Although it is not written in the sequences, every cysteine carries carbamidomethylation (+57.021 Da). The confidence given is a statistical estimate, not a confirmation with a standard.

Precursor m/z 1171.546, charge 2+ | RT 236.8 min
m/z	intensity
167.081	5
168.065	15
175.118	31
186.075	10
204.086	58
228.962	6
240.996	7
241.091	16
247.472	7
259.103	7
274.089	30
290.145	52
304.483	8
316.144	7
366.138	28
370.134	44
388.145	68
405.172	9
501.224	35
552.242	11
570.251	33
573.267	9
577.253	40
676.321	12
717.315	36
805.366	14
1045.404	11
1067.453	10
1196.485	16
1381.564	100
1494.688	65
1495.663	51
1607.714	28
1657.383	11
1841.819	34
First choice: [Carbamyl]-NTEISFILGQEFDEVTADDR
Posterior probability: 0.99
Modified residues: carbamylation on the N-terminus
Chemical formula: C100H152N26O39
Monoisotopic mass: 2341.0710 Da
Residues whose order the peaks leave open: N1-T2, S5-F6, G9-Q10, F12-D13, T16-A17
Peak labels:
167.081	5	unknown
168.065	15	unknown
175.118	31	y1+
186.075	10	unknown
204.086	58	unknown
228.962	6	unknown
240.996	7	unknown
241.091	16	b2-H2O+
247.472	7	unknown
259.103	7	b2+
274.089	30	unknown
290.145	52	y2+
304.483	8	unknown
316.144	7	unknown
366.138	28	unknown
370.134	44	b3-H2O+
388.145	68	b3+
405.172	9	y3+
501.224	35	b4+
552.242	11	unknown
570.251	33	b5-H2O+
573.267	9	unknown
577.253	40	y5+
676.321	12	y6+
717.315	36	b6-H2O+
805.366	14	y7+
1045.404	11	unknown
1067.453	10	y9+
1196.485	16	y10+
1381.564	100	y12+
1494.688	65	y13+
1495.663	51	unknown
1607.714	28	y14+
1657.383	11	unknown
1841.819	34	y16+

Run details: Taxon: Homo sapiens. Experimental condition: material: omental adipose tissue; method: label-free, Q Exactive. The digesting enzyme was trypsin. Ion dissociation was performed by HCD.